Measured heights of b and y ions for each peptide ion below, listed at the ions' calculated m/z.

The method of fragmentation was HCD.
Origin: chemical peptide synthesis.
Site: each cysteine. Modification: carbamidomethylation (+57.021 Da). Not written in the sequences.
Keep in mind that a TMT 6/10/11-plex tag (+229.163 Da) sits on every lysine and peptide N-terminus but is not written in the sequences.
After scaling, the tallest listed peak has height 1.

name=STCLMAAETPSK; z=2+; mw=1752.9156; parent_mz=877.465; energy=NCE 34
mass/charge	Abundance	label
317.202	0.18	b1
376.276	0.35	y1
418.250	0.15	b2
463.308	0.05	y2
560.361	1.00	y3
578.281	0.38	b3
661.408	0.44	y4
691.365	0.44	b4
790.451	0.21	y5
822.405	0.52	b5
861.488	0.31	y6
893.442	0.38	b6
932.525	0.23	y7
964.479	0.29	b7
1063.566	0.15	y8
1093.522	0.33	b8
1176.650	0.05	y9
1194.570	0.19	b9
1336.680	0.05	y10
$$$$

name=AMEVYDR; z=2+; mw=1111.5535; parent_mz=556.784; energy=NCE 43
mass/charge	Abundance	label
175.119	1.00	y1
290.146	0.05	y2
301.207	0.23	b1
432.248	0.20	b2
453.209	0.05	y3
552.278	0.14	y4
561.290	0.62	b3
660.359	0.20	b4
681.320	0.03	y5
812.361	0.05	y6
823.422	0.02	b5
938.449	0.07	b6
$$$$

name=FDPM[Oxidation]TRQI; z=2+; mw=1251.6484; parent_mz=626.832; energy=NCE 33
mass/charge	Abundance	label
260.160	0.02	y2
377.239	0.03	b1
416.262	0.05	y3
492.266	1.00	b2
497.255	0.07	b6^2+
517.309	0.02	y4
561.284	0.04	b7^2+
589.318	0.02	b3
736.354	0.03	b4
761.397	0.35	y6
$$$$

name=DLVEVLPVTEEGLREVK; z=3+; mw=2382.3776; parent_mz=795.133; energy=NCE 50
mass/charge	Abundance	label
345.197	1.00	b1
376.276	0.27	y1
458.281	0.55	b2
465.800	0.03	y6^2+
475.344	0.12	y2
557.350	0.41	b3
604.387	0.09	y3
686.392	0.88	b4
760.488	0.01	y4
785.461	0.26	b5
898.545	0.09	b6
930.593	0.06	y6
1059.636	0.02	y7
1289.726	0.02	y9
1485.847	0.06	y11
$$$$

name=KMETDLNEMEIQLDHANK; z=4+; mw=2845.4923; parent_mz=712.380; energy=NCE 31
mass/charge	Abundance	label
294.218	0.02	b1^2+
349.711	0.24	y4^2+
376.276	0.06	y1
407.224	0.06	y5^2+
424.259	0.06	b3^2+
463.766	0.06	y6^2+
474.783	0.03	b4^2+
490.319	0.28	y2
527.796	0.05	y7^2+
532.297	0.26	b5^2+
561.356	0.39	y3
584.338	0.11	y8^2+
588.839	0.07	b6^2+
645.860	0.15	b7^2+
648.859	0.03	y9^2+
698.415	0.24	y4
710.381	0.60	b8^2+
714.379	0.06	y10^2+
762.722	0.19	b15^3+
775.902	0.26	b9^2+
778.901	0.02	y11^2+
786.401	0.11	b16^3+
813.442	0.24	y5
824.415	0.05	b17^3+
835.922	0.05	y12^2+
840.423	1.00	b10^2+
847.511	0.01	b3
892.464	0.13	y13^2+
896.965	0.25	b11^2+
926.526	0.12	y6
949.978	0.01	y14^2+
960.994	0.19	b12^2+
1000.501	0.03	y15^2+
1017.536	0.04	b13^2+
1054.584	0.06	y7
1063.586	0.03	b5
1075.050	0.26	b14^2+
1167.668	0.02	y8
1176.670	0.01	b6
1679.839	0.02	b10
$$$$

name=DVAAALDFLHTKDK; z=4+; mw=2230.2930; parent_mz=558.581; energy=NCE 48
mass/charge	Abundance	label
345.197	0.57	b1
362.894	0.06	y5^3+
376.276	0.51	y1
424.784	0.18	y3^2+
444.266	0.55	b2
475.308	0.50	y4^2+
491.303	0.15	y2
515.303	0.93	b3
543.837	0.35	y5^2+
586.340	1.00	b4
600.379	0.06	y6^2+
657.377	0.60	b5
673.913	0.03	y7^2+
731.427	0.03	y8^2+
770.461	0.05	b6
848.561	0.02	y3
885.488	0.33	b7
949.608	0.03	y4
1032.556	0.03	b8
$$$$

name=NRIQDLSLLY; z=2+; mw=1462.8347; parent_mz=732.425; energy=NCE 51
mass/charge	Abundance	label
182.081	0.09	y1
295.165	0.02	y2
344.213	0.17	b1
428.746	1.00	b5^2+
485.288	0.05	b6^2+
500.314	0.14	b2
528.804	0.02	b7^2+
613.398	0.09	b3
741.457	0.09	b4
856.484	0.34	b5
969.568	0.02	b6
1056.600	0.01	b7
$$$$

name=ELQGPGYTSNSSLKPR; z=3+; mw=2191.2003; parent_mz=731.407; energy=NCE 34
mass/charge	Abundance	label
175.119	0.22	y1
272.172	0.39	y2
315.218	0.03	y3^2+
359.213	1.00	b1
458.793	0.04	y6^2+
472.297	0.62	b2
515.814	0.07	y7^2+
559.330	0.08	y8^2+
600.355	0.79	b3
609.854	0.09	y9^2+
629.430	0.10	y3
657.377	0.96	b4
691.385	0.06	y10^2+
719.896	0.05	y11^2+
742.514	0.07	y4
754.430	0.05	b5
768.423	0.20	y12^2+
796.933	0.28	y13^2+
811.451	0.66	b6
829.546	0.15	y5
860.963	0.07	y14^2+
916.578	0.21	y6
961.025	0.07	b14^2+
974.514	0.18	b7
1009.552	0.14	b15^2+
1030.621	0.21	y7
1075.562	0.04	b8
1117.653	0.31	y8
1218.700	0.33	y9
1276.637	0.03	b10
1381.764	0.13	y10
1438.785	0.16	y11
1535.838	0.14	y12
1563.785	0.05	b13
1592.859	0.17	y13
$$$$

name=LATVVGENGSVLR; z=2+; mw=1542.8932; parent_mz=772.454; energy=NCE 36
mass/charge	Abundance	label
175.119	0.82	y1
288.203	0.09	y2
343.254	1.00	b1
387.271	0.05	y3
414.291	0.66	b2
474.303	0.05	y4
515.339	0.73	b3
531.325	0.13	y5
614.407	0.75	b4
645.368	0.49	y6
713.476	0.63	b5
770.497	0.23	b6
774.410	0.06	y7
831.432	0.52	y8
899.540	0.30	b7
930.500	0.53	y9
1013.583	0.09	b8
1029.569	0.29	y10
1070.604	0.07	b9
1130.616	0.52	y11
1157.636	0.21	b10
1201.654	0.88	y12
1256.705	0.07	b11
1369.789	0.15	b12
$$$$

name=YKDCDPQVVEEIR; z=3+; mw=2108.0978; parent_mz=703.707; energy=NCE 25
mass/charge	Abundance	label
175.119	0.04	y1
288.203	0.15	y2
417.246	0.02	y3
433.263	0.17	b3^2+
485.272	0.02	y8^2+
513.278	0.02	b4^2+
570.792	1.00	b5^2+
645.357	0.02	y5
683.347	0.05	b7^2+
732.881	0.07	b8^2+
744.425	0.02	y6
782.416	0.05	b9^2+
846.937	0.07	b10^2+
858.943	0.02	y12^2+
911.458	0.24	b11^2+
968.000	0.03	b12^2+
969.536	0.41	y8
1140.576	0.02	b5
1244.594	0.05	y10
$$$$

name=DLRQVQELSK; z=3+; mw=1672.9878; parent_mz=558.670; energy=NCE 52
mass/charge	Abundance	label
307.695	0.31	b3^2+
345.197	1.00	b1
371.724	0.12	b4^2+
376.276	0.35	y1
421.258	0.05	b5^2+
458.281	0.37	b2
463.308	0.49	y2
485.288	0.14	b6^2+
549.809	0.08	b7^2+
576.392	0.16	y3
614.382	0.28	b3
665.406	0.05	y9^2+
705.434	0.07	y4
742.441	0.03	b4
841.509	0.05	b5
969.568	0.02	b6
1098.610	0.02	b7
$$$$

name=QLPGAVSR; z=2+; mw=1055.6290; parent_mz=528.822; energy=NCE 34
mass/charge	Abundance	label
175.119	0.74	y1
262.151	0.09	y2
358.229	1.00	b1
361.219	0.02	y3
432.257	0.02	y4
471.313	0.94	b2
489.278	0.05	y5
586.331	1.00	y6
625.387	0.19	b4
696.424	0.56	b5
699.415	0.47	y7
795.493	0.36	b6
882.525	0.20	b7
$$$$

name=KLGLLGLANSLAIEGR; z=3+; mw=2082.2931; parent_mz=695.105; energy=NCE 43
mass/charge	Abundance	label
175.119	0.22	y1
232.140	0.50	y2
294.218	0.20	b1^2+
350.760	0.13	b2^2+
361.183	0.10	y3
379.270	0.84	b3^2+
435.812	0.64	b4^2+
474.267	0.11	y4
492.355	0.39	b5^2+
520.865	1.00	b6^2+
545.304	0.23	y5
577.407	0.39	b7^2+
587.428	0.12	b1
612.926	0.29	b8^2+
658.388	0.12	y6
669.947	0.22	b9^2+
700.512	0.04	b2
713.463	0.18	b10^2+
745.420	0.15	y7
757.534	0.12	b3
805.524	0.02	b12^2+
859.463	0.19	y8
870.618	0.09	b4
930.500	0.21	y9
955.098	0.02	b15^2+
983.702	0.04	b5
1040.723	0.08	b6
1043.584	0.04	y10
1100.606	0.22	y11
1153.807	0.03	b7
1213.690	0.09	y12
1224.844	0.01	b8
1326.774	0.03	y13
1383.795	0.06	y14
1496.880	0.03	y15
$$$$